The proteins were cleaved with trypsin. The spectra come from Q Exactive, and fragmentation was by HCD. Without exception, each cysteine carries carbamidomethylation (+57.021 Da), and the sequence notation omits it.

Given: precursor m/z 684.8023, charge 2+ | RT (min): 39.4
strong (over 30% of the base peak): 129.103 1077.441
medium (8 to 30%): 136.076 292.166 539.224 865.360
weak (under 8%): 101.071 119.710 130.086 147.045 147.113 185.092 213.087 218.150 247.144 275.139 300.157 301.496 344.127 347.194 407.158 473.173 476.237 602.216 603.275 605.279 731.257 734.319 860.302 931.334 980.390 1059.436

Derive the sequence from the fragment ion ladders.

The precursor appears at m/z 684.8023 with charge 2+; its neutral mass is 1367.590 Da.

Start at 19.018 (water plus a proton) and follow the y series from the C-terminus:
y1 147.113: +128.095 = K
y2 218.150: +71.037 = A
y3 347.194: +129.044 = E
y4 476.237: +129.043 = E
y5 605.279: +129.042 = E
y6 734.319: +129.040 = E
y7 865.360: +131.041 = M
y8 980.390: +115.030 = D
y9 1077.441: +97.051 = P
The gap from the last y ion to the whole peptide (MH+) is 291.16, which corresponds to possibly K + Y

From these steps alone: [291.16 Da]PDMEEEEAK.

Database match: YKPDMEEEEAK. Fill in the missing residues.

YK accounts for the 291.16 gap (calc. 291.158).
Whole peptide: calculated 1367.591 Da, measured 1367.590.

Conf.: 0.99
Fragment annotation: 129.103 y1-H2O; 130.086 y1-NH3; 136.076 Imm-Y; 147.113 y1; 185.092 internal PD-CO; 213.087 internal PD; 218.150 y2; 275.139 b2-NH3; 292.166 b2; 344.127 internal PDM; 347.194 y3; 473.173 internal PDME; 476.237 y4; 539.224 y9++; 602.216 internal PDMEE; 603.275 y10++; 605.279 y5; 731.257 internal PDMEEE; 734.319 y6; 865.360 y7; 980.390 y8; 1059.436 y9-H2O; 1077.441 y9